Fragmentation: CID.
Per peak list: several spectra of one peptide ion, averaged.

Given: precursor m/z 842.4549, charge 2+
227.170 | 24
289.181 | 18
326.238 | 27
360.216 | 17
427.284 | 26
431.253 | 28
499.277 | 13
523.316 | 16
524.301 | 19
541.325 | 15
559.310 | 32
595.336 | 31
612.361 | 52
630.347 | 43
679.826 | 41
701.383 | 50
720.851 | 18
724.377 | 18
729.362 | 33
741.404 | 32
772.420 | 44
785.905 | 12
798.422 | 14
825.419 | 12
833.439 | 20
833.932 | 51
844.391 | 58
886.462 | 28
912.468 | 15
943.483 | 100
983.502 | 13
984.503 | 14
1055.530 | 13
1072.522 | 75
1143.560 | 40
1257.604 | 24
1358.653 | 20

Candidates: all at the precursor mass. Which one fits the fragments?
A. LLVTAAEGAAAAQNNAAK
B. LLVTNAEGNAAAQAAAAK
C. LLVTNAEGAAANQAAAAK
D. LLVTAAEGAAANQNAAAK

Answer: B
The b and y ion matches total 9 for A, 25 for B, 20 for C and 10 for D.

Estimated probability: 0.99
Matched peaks: y3 at 289.18, y4 at 360.22, y5 at 431.25, y6 at 559.31, y7 at 630.35, y8 at 701.38, y9 at 772.42, y10 at 886.46, y11 at 943.48, y12 at 1072.52, y13 at 1143.56, y14 at 1257.60, y15 at 1358.65, y15²⁺ at 679.83, y16²⁺ at 729.36, y17²⁺ at 785.91, b2 at 227.17, b3 at 326.24, b4 at 427.28, b5 at 541.33, b6 at 612.36, b7 at 741.40, b8 at 798.42, b9 at 912.47, b10 at 983.50, y16-NH3²⁺ at 720.85, b5-H2O at 523.32, b5-NH3 at 524.30, b6-NH3 at 595.34, b7-NH3 at 724.38, precursor-H2O²⁺ at 833.44, precursor-NH3²⁺ at 833.93, b10+i at 984.50